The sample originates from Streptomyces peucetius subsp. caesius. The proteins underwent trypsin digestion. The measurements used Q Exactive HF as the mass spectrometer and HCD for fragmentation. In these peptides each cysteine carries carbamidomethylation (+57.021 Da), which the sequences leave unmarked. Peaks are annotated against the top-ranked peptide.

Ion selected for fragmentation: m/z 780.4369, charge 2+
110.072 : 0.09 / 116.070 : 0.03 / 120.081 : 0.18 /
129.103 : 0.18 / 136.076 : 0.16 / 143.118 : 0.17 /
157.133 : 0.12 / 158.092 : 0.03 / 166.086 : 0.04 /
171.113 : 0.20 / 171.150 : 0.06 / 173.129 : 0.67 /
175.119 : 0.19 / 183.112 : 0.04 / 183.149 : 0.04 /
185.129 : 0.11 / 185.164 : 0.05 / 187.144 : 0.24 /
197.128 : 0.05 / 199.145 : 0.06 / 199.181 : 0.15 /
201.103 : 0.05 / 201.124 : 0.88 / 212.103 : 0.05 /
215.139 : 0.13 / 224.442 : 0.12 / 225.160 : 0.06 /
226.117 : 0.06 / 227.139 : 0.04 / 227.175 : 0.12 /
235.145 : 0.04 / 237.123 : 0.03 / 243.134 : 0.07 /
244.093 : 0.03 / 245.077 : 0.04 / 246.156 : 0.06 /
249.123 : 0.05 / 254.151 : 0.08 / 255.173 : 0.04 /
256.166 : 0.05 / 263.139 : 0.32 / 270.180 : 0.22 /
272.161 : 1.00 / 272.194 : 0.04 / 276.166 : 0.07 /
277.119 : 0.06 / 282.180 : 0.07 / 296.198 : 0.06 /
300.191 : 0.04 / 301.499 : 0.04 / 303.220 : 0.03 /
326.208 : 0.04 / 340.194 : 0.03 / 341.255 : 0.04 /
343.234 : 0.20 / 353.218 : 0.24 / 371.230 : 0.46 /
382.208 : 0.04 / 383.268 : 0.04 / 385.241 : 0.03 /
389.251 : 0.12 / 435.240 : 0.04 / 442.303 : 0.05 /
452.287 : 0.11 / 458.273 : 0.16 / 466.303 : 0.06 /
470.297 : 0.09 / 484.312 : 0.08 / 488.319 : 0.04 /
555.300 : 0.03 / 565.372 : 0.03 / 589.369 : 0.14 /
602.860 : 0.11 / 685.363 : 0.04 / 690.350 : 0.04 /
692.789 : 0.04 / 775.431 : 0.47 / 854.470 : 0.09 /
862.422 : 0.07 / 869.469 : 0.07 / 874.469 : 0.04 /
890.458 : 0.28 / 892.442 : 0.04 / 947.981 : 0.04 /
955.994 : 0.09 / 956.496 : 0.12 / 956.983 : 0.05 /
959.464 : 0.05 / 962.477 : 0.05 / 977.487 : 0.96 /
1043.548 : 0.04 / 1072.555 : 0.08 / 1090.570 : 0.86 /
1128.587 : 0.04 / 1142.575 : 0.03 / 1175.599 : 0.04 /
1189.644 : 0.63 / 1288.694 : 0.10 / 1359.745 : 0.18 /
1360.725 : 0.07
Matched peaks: y1 (175.119) | y2 (276.166) | y3 (389.251) | y4 (488.319) | y5 (589.369) | y7 (775.431) | y8 (890.458) | y9 (977.487) | y10 (1090.570) | y11 (1189.644) | y13 (1359.745) | b2 (201.124) | b3 (272.161) | b4 (371.230) | b5 (470.297) | b11 (1072.555) | y1-NH3 (158.092) | b2-H2O (183.112) | b3-H2O (254.151) | b4-H2O (353.218) | b5-H2O (452.287) | b6-H2O (565.372) | a2 (173.129) | a4 (343.234) | a5 (442.303) | internal VA-CO (143.118) | internal VA (171.113) | internal VV-CO (171.150) | internal LT-CO (187.144) | internal LT-H2O (197.128) | internal VV (199.145) | internal LT (215.139) | internal VAV (270.180) | internal VLS-H2O (282.180) | internal VLS (300.191) | internal AVVL (383.268)
Top hit: TVAVVLSDGETVLTR [very high, 99%]
Mods: none
Molecular formula: C67H118N18O24
Explained intensity: 67%
Bond coverage: 12 of 14
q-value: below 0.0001
Precursor neutral mass: 1558.859 Da
Stretches of unproven order: T1-V2, G9-E10